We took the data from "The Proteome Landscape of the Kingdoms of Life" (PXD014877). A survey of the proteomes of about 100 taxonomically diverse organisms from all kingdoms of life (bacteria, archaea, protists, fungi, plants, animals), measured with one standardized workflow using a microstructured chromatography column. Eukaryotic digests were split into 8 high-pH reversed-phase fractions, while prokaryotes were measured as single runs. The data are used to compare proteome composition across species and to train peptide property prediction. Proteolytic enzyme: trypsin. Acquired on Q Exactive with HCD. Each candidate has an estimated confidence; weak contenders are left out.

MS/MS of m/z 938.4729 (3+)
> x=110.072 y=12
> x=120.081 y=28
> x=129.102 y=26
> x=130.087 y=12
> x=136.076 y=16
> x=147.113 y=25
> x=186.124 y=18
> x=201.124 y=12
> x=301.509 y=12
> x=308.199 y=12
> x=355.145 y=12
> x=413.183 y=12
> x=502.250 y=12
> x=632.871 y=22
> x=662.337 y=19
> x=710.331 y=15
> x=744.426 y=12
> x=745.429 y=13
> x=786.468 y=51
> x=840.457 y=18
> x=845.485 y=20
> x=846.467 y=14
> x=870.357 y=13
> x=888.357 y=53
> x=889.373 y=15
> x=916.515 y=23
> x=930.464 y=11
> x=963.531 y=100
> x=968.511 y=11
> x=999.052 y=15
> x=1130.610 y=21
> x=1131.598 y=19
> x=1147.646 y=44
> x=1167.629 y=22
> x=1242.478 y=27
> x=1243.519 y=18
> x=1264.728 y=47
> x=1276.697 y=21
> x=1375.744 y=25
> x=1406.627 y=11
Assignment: GKDEEEEAPPC[Carbamidomethyl]PPIPSHGSILALLEK
How sure: possible, 60%
Other candidates: none of these (possible, 40%)
Precursor neutral mass: 2812.397 Da
Explained peaks:
147.113,y1
1264.728,y12
632.871,y12^2
786.468,y15^2
963.531,y18^2
999.052,y19^2
186.124,b2
888.357,b8
129.102,y1-18
130.087,y1-17
870.357,b8-18
201.124,internal SI
308.199,internal PPI
355.145,internal PPC[Carbamidomethyl]
662.337,internal PPC[Carbamidomethyl]PPI
110.072,H immonium